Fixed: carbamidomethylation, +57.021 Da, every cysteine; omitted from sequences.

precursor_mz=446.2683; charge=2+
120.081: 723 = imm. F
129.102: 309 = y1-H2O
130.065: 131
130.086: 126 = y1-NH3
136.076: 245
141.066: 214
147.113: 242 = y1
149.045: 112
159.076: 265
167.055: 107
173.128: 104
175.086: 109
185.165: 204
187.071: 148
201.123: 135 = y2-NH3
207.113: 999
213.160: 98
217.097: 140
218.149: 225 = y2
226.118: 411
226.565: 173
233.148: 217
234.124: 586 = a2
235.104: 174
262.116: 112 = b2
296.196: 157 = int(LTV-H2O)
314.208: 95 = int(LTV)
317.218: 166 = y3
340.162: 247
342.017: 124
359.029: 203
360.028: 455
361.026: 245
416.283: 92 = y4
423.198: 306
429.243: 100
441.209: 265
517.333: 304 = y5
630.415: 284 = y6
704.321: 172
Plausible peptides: {"NFLTVVAK": 0.99}
Modified residues: none | Chemical formula: C42H70N10O11 | Theoretical neutral mass: 890.5226 Da | Bonds covered: 6 of 7

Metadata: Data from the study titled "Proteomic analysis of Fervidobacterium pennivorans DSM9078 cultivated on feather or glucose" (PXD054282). Sample organism: Fervidobacterium pennivorans DSM 9078. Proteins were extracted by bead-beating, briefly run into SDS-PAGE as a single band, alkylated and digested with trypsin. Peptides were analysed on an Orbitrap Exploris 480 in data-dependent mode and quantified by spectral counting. Sample details: strain: DSM 9078; genome: CP003260. enzyme=trypsin. Instrument = Orbitrap Exploris 480.